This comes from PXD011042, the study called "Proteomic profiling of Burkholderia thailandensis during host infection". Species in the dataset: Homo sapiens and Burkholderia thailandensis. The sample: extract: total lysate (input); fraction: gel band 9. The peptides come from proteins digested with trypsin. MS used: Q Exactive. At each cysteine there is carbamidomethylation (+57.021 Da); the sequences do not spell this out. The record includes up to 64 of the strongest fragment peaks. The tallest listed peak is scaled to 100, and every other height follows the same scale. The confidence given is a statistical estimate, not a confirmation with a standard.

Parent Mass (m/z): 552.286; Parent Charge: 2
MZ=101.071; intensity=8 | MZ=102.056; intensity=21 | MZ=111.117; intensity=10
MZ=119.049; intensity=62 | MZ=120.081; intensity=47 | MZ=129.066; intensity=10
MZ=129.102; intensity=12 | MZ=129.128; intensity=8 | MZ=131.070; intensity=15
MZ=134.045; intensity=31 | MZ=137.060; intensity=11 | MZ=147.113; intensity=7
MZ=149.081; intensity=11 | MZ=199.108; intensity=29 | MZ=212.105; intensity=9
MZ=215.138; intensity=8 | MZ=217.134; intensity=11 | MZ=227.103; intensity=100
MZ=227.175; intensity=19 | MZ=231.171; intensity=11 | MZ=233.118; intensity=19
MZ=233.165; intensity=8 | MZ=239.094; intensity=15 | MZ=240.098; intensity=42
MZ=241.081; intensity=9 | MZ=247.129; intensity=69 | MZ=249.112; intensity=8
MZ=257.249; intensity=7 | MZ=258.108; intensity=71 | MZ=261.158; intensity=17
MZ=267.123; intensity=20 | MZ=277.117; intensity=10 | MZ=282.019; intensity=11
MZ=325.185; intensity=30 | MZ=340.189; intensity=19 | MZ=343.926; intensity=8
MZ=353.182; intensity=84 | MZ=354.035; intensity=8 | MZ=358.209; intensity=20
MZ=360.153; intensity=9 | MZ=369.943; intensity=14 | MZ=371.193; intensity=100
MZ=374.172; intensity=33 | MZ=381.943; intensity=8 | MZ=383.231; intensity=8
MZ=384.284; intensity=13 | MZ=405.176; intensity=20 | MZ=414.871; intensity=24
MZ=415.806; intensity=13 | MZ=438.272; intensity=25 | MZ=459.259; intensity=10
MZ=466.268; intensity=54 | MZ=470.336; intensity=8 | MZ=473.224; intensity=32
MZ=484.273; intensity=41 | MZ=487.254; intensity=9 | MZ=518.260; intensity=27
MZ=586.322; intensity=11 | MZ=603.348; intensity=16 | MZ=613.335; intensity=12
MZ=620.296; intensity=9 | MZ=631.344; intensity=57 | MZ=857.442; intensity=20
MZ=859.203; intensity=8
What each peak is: 134.045 [y1], 247.129 [y2], 473.224 [y4], 620.296 [y5], 258.108 [b2], 371.193 [b3], 484.273 [b4], 631.344 [b5], 857.442 [b7], 240.098 [b2-H2O], 241.081 [b2-NH3], 353.182 [b3-H2O], 466.268 [b4-H2O], 613.335 [b5-H2O], 102.056 [a1], 603.348 [a5], 199.108 [internal PE-CO], 227.103 [internal PE], 227.175 [internal II], 233.165 [internal IF-CO], 261.158 [internal IF], 340.189 [internal PEI], 374.172 [internal FPE], 487.254 [internal IFPE], 101.071 [immonium Q], 120.081 [immonium F]
Proposed peptides:
- EQIIFPEID [secure, 99%]
Mods: none
Formula: C51H78N10O17
Cleavages seen: 6 of 8
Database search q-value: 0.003
Taxon: Burkholderia thailandensis
Measured neutral mass: 1102.557 Da
Peptide ends: one end was not made by the enzyme
Order not shown by the fragments: E1-Q2, P6-E7